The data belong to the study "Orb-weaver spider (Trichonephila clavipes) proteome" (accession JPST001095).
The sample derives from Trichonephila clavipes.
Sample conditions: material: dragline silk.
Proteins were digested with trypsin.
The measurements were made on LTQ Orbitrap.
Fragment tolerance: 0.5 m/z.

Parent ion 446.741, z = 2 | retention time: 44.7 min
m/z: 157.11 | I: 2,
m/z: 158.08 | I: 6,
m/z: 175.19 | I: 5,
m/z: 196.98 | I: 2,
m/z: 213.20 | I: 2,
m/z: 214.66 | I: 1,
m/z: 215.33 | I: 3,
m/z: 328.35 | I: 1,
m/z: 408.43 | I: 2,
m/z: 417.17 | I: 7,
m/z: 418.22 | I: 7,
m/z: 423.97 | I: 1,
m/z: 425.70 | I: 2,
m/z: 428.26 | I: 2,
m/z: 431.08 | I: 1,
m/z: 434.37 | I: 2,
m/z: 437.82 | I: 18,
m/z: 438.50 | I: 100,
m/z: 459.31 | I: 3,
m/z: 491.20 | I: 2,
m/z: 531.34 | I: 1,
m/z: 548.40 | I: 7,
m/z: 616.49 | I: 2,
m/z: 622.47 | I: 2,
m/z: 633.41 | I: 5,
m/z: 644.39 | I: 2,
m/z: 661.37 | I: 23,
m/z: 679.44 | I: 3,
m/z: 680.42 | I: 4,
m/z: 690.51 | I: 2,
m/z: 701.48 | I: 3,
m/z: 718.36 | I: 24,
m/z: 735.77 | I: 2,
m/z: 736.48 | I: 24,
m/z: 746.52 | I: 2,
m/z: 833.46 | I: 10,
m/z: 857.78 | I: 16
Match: RGGYGGLGR
Confidence: tentative, 50%
Close rivals: RGGYGGIGR [tentative, 50%]
The sequence fits with Ile and with Leu.
Measured neutral mass: 891.467 Da
Peak identities under the best match:
m/z 158.08: y1-NH3
m/z 175.19: y1
m/z 417.17: b4-NH3
m/z 437.82: prec-H2O(2+)
m/z 459.31: y5
m/z 491.20: b5
m/z 548.40: b6
m/z 622.47: y6
m/z 633.41: a7
m/z 661.37: b7
m/z 679.44: y7
m/z 701.48: b8-NH3
m/z 718.36: b8
m/z 736.48: y8